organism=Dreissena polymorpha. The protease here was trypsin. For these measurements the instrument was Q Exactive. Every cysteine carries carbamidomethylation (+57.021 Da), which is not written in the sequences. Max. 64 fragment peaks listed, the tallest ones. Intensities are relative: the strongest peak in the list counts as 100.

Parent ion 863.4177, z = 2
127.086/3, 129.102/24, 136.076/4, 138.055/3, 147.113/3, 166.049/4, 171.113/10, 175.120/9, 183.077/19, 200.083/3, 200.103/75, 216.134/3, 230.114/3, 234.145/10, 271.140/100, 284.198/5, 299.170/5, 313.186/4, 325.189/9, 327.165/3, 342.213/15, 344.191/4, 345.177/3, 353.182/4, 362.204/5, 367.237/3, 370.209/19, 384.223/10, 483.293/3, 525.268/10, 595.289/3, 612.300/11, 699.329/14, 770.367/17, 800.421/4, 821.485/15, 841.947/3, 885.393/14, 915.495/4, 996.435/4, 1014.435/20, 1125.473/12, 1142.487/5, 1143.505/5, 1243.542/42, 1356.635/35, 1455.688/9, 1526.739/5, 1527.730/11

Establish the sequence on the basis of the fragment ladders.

The neutral mass of the precursor (m/z 863.4177, 2+) is 1724.821 Da.

The y-ion series, read from the C-terminus, with a start of 19.018 (water plus a proton):
y1 147.113: +128.095 = K
y2 234.145: +87.032 = S
y3 362.204: +128.059 = Q
y4 525.268: +163.064 = Y
y5 612.300: +87.032 = S
y6 699.329: +87.029 = S
y7 770.367: +71.038 = A
y8 885.393: +115.026 = D
y9 1014.435: +129.042 = E
y10 1142.487: +128.052 = Q
y11 1243.542: +101.055 = T
y12 1356.635: +113.093 = L/I
y13 1455.688: +99.053 = V
y14 1526.739: +71.051 = A
Remaining mass between the last y ion and MH+: 199.09 = perhaps A + Q (order unknown)

Reading the b ions from the N-terminus, with a proton (1.007) as the start:
b2 200.103: +199.096 = perhaps A + Q (order unknown)
b3 271.140: +71.037 = A
b4 370.209: +99.069 = V
b5 483.293: +113.084 = L/I

Together the steps give <gap 199.096>AVLTQEDASSYQSK, with each open stretch written as its mass. I and L are not distinguished.

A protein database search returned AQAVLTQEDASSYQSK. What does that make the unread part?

Gap 199.096 -> AQ (199.096)
Peptide mass: 1724.822 Da (calculated).

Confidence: confident, 99%
Ion assignments: 129.102 y1-H2O+ | 136.076 immonium Y | 147.113 y1+ | 171.113 AV internal | 183.077 b2-NH3+ | 200.103 b2+ | 216.134 y2-H2O+ | 230.114 TQ internal | 234.145 y2+ | 271.140 b3+ | 284.198 AVL internal | 299.170 QAV internal | 342.213 a4+ | 344.191 y3-H2O+ | 345.177 y3-NH3+ | 353.182 b4-NH3+ | 362.204 y3+ | 370.209 b4+ | 483.293 b5+ | 525.268 y4+ | 612.300 y5+ | 699.329 y6+ | 770.367 y7+ | 885.393 y8+ | 996.435 y9-H2O+ | 1014.435 y9+ | 1125.473 y10-NH3+ | 1142.487 y10+ | 1243.542 y11+ | 1356.635 y12+ | 1455.688 y13+ | 1526.739 y14+